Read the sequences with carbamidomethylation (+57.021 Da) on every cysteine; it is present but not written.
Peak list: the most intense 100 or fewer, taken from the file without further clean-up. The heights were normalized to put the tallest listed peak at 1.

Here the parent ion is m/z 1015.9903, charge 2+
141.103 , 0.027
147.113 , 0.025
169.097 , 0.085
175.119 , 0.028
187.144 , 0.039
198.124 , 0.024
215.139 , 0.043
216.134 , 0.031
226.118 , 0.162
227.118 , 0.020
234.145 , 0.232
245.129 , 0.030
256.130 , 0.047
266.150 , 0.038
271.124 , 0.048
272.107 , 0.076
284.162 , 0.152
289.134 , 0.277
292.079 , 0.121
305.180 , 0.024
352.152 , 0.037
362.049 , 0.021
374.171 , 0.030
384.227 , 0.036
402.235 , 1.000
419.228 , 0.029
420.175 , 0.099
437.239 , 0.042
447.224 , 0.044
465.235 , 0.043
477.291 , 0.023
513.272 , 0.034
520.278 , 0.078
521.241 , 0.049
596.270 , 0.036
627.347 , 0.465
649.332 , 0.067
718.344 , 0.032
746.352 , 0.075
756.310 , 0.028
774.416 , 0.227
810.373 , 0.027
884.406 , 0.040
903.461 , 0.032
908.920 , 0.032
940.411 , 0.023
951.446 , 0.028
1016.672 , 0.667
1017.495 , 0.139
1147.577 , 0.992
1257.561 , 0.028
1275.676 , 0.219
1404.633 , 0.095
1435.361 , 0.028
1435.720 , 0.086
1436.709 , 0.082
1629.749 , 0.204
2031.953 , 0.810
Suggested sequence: LTSYMCKPFEFPQPASK 99%
Mods: only the fixed ones | Elemental formula: C93H139N21O26S2 | Theoretical neutral mass: 2029.9642 Da | Intensity explained: 70% | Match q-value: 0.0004 | Protein: DOMON domain-containing protein (NEMVEDRAFT_v1g93717, A7RU62) | Protein's organism: Nematostella vectensis | Observed mass: 2029.966 Da | Residues the ladder does not order: L1-T2, S3-Y4, P8-F9, P12-Q13
Annotated peaks:
ion	m/z
y4	402.24
y10	1147.58
y6	627.35
CK internal	289.13
y2	234.15
y7	774.42
y11	1275.68
b13	1629.75
PQ internal	226.12
b3-H2O	284.16
MC internal	292.08
MCK internal	420.18
b11	1404.63
y12	1435.72
PA internal	169.10
PFEFPQ internal	746.35
PFEF internal	521.24
PAS internal	256.13
b4-H2O	447.22
b2	215.14
b4	465.24
a4	437.24
b7	884.41
a2	187.14
TSY internal	352.15
y4-H2O	384.23
b5	596.27
y5-NH3	513.27
y12^2	718.34
y8	903.46
y15^2	908.92
y2-H2O	216.13
PFE internal	374.17
PF internal	245.13
b6	756.31
b10	1257.56
PA-CO internal	141.10
y1	147.11
y3	305.18
PQ-CO internal	198.12

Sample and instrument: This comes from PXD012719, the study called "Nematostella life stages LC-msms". Sample organism: Nematostella vectensis. Enzymatic digestion was performed using trypsin. The data come from Q Exactive. Where isotope peaks gave a fragment's charge, it was converted to its singly charged m/z.